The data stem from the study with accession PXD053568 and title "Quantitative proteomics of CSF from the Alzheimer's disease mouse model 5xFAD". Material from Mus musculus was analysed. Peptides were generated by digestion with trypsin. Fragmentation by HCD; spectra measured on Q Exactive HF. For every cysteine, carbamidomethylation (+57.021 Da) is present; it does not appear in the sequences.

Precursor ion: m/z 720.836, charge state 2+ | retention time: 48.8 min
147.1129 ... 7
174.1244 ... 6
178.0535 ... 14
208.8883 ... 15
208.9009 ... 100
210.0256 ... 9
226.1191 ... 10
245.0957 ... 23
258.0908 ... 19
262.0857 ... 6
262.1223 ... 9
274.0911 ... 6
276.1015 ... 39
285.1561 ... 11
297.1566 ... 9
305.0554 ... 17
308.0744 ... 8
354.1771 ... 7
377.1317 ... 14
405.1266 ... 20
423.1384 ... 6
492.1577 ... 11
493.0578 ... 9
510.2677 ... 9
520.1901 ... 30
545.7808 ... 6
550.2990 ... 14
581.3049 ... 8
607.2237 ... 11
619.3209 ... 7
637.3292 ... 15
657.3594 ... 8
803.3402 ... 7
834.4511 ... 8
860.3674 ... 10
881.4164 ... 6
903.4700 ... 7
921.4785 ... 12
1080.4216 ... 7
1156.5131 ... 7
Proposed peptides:
- VGQPGAAGPVSPM[Oxidation]CP 95%
Mods: oxidation on M13
Molecular formula: C60H97N17O20S2
Matched intensity: 44%
Backbone bonds with an ion: 8 of 14
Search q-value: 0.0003
Taxon: Mus musculus
Residues whose order the peaks leave open: V1-Q3, P4-A6, P9-V10, C14-P15
Annotation:
y2+	276.1015
y3+	423.1384
y4+	520.1901
y5+	607.2237
y7+	803.3402
y8+	860.3674
y12+	1156.5131
b3+	285.1561
b6+	510.2677
b7+	581.3049
b10+	834.4511
b11+	921.4785
y2-H2O+	258.0908
y3-H2O+	405.1266
b11-H2O+	903.4700
internal PGA	226.1191
internal PGAA	297.1566
internal QPGA	354.1771
internal SPM[Oxidation]C	492.1577